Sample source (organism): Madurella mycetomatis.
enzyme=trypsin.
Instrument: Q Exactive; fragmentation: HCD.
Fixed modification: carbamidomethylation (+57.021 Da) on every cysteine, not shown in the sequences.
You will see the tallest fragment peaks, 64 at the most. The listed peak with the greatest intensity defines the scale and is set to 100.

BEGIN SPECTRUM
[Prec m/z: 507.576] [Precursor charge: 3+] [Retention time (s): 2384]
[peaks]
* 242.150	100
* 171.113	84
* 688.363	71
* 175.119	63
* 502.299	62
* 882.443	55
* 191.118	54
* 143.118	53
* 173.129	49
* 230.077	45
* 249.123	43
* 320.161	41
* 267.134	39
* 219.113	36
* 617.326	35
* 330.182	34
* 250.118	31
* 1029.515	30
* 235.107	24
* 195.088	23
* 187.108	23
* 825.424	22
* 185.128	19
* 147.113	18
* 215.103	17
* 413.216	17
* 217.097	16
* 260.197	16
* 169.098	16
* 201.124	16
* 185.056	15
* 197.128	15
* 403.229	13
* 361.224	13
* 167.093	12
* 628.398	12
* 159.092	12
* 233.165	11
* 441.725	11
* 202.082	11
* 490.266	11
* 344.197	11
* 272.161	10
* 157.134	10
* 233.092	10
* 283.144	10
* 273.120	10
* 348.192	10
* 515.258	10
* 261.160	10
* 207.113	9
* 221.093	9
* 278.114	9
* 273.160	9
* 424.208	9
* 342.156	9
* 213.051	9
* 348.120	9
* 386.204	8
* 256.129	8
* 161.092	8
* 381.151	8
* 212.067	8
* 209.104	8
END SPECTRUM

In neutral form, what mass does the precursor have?
By the relation M = (m/z − 1.00728) × 3, M is 1519.706 Da.

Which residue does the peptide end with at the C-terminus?
Residue: arginine (R).

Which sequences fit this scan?
1) VDNYFGHADVLDR, near certain

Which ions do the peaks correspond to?
m/z 175.12: y1
m/z 403.23: y3
m/z 502.30: y4
m/z 617.33: y5
m/z 688.36: y6
m/z 825.42: y7
m/z 413.22: y7++
m/z 882.44: y8
m/z 441.73: y8++
m/z 1029.52: y9
m/z 515.26: y9++
m/z 215.10: b2
m/z 273.12: y2-NH3
m/z 386.20: y3-NH3
m/z 187.11: a2
m/z 342.16: internal FGH
m/z 381.15: internal GHAD

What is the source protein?
Putative sterigmatocystin biosynthesis peroxidase stcC (MMYC01_207222, A0A175VYS0), residues 119 to 131.